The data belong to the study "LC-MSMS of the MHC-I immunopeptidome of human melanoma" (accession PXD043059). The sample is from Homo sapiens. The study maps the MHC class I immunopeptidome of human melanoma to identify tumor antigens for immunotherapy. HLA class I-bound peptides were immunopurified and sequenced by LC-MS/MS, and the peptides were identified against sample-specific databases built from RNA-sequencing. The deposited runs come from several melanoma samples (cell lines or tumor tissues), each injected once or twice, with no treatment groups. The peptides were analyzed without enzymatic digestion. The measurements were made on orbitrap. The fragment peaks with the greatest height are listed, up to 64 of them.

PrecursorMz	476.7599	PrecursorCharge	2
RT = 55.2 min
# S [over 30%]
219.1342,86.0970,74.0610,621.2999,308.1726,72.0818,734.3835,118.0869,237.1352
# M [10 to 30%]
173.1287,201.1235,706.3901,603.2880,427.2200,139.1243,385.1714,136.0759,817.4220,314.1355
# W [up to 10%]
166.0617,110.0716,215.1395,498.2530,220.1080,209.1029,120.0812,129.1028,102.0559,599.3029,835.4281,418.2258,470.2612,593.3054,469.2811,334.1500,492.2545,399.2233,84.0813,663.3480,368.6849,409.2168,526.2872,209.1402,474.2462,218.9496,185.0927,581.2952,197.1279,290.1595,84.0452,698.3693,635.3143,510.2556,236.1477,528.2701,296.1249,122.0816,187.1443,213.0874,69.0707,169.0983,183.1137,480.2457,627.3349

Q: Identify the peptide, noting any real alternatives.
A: VHAPSEITV
Confidence: 99%
Next best: none found

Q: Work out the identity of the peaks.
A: 219.1342 -> y2; 86.0970 -> L/I immonium; 74.0610 -> T immonium; 621.2999 -> b6; 308.1726 -> b3; 72.0818 -> V immonium; 734.3835 -> b7; 118.0869 -> y1; 237.1352 -> b2; 201.1235 -> y2-18; 706.3901 -> a7; 603.2880 -> b6-18; 427.2200 -> y8^2; 385.1714 -> int. APSE; 817.4220 -> b8-18; 314.1355 -> int. PSE; 110.0716 -> H immonium; 215.1395 -> int. IT; 209.1029 -> int. HA; 102.0559 -> E immonium; 835.4281 -> b8; 418.2258 -> b8^2; 593.3054 -> a6; 492.2545 -> b5; 409.2168 -> b8-18^2; 209.1402 -> a2; 474.2462 -> b5-18; 185.0927 -> int. PS; 197.1279 -> int. IT-18; 290.1595 -> b3-18; 84.0452 -> E-18 immonium; 698.3693 -> y7-18; 528.2701 -> int. PSEIT; 296.1249 -> int. PSE-18; 187.1443 -> int. IT-28; 169.0983 -> int. AP; 627.3349 -> y6-18

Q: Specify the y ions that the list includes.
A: y1, y2 and y8.

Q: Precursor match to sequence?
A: The error is +2.8 ppm, given a calculated m/z of 476.7585.

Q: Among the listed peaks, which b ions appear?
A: b2, b3, b5, b6, b7 and b8.

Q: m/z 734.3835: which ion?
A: What appears at m/z 734.3835 is b7, namely the first 7 residues (VHAPSEI), charge 1+.